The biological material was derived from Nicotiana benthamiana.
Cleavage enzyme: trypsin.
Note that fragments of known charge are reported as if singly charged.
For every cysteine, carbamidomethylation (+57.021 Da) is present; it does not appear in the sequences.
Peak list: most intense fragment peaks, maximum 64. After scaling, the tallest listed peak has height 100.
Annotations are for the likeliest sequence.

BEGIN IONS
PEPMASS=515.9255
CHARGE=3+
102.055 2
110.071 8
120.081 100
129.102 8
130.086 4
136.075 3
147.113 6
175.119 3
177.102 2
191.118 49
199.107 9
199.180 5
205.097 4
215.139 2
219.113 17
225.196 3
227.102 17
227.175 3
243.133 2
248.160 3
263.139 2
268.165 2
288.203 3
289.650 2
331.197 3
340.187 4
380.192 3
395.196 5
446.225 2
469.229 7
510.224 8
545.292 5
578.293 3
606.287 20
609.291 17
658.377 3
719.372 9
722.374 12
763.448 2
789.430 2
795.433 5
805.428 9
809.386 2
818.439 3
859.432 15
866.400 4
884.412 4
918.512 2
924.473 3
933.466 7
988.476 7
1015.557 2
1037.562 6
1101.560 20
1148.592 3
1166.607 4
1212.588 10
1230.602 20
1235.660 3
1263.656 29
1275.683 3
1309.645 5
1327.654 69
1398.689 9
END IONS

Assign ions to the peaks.
147.113 y1, 248.160 y2, 395.196 y3, 510.224 y4, 609.291 y5, 722.374 y6, 859.432 y7, 988.476 y8, 1101.560 y9, 1230.602 y10, 1327.654 y11, 1398.689 y12, 219.113 b2, 129.102 y1-H2O, 130.086 y1-NH3, 331.197 y3-CH4SO, 446.225 y4-CH4SO, 545.292 y5-CH4SO, 658.377 y6-CH4SO, 795.433 y7-CH4SO, 924.473 y8-CH4SO, 1037.562 y9-CH4SO, 1166.607 y10-CH4SO, 1212.588 y10-H2O, 1263.656 y11-CH4SO, 1309.645 y11-H2O, 191.118 a2, 199.107 internal PE-CO, 215.139 internal EL-CO, 227.102 internal PE, 243.133 internal EL, 340.187 internal PEL, 380.192 internal LEH, 469.229 internal PELE, 606.287 internal PELEH, 719.372 internal PELEHL, 102.055 imm(E), 110.071 imm(H), 120.081 imm(F)

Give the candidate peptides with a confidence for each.
FAPELEHLVDM[+15.9949]TK
Conf.: 99%

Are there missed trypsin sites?
Missed cleavages: none.

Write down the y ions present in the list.
y1, y2, y3, y4, y5, y6, y7, y8, y9, y10, y11 and y12.